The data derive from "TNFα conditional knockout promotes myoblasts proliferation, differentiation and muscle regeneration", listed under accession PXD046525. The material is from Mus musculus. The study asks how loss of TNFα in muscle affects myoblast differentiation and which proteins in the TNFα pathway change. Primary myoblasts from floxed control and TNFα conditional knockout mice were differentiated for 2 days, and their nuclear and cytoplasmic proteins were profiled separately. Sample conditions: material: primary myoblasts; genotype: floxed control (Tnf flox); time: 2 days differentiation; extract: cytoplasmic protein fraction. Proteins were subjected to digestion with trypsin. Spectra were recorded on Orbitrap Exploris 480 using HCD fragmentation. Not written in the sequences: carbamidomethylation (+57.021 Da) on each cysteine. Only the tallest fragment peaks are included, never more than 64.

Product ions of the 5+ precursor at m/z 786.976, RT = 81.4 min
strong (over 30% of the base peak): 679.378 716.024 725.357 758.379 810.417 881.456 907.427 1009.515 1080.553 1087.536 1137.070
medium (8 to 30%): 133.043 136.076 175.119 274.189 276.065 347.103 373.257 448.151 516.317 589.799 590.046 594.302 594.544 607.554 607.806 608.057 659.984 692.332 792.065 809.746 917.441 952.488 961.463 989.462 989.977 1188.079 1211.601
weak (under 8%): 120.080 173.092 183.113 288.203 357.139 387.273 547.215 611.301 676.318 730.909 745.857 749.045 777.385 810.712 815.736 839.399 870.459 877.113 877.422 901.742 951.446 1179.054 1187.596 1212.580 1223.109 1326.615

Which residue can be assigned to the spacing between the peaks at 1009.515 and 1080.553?
It works out to 71.038, which fits alanine (A) (residue mass 71.037).

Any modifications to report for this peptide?
No, there is none to report.

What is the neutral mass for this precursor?
Take the m/z, subtract 1.00728, multiply what remains by 5, and you get 3929.844 Da.

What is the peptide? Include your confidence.
IRDEDKESTFGYVHGVSGPVVTACDMAGAAMYELVR (very strong)

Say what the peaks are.
120.080 is F immonium | 133.043 is C(cam) immonium | 136.076 is Y immonium | 173.092 is int. TA | 175.119 is y1 | 274.189 is y2 | 276.065 is int. CD | 347.103 is int. ACD | 387.273 is y3 | 448.151 is int. TACD | 516.317 is y4 | 611.301 is b10++ | 659.984 is b18+++ | 679.378 is y5 | 692.332 is b19+++ | 725.357 is b20+++ | 758.379 is b21+++ | 792.065 is b22+++ | 810.417 is y6 | 815.736 is b23+++ | 839.399 is b14++ | 881.456 is y7 | 907.427 is b25+++ | 917.441 is b16++ | 952.488 is y8 | 989.462 is b18++ | 1009.515 is y9 | 1080.553 is y10 | 1087.536 is b20++ | 1137.070 is b21++ | 1187.596 is b22++ | 1211.601 is y11 | 1223.109 is b23++ | 1326.615 is y12

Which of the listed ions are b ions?
b10, b14, b16, b18, b19, b20, b21, b22, b23 and b25.

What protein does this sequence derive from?
V-type proton ATPase catalytic subunit A (Atp6v1a, P50516), residues 9 to 44.

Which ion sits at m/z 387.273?
The signal at m/z 387.273 corresponds to y3, namely the last 3 residues (LVR), charge 1+.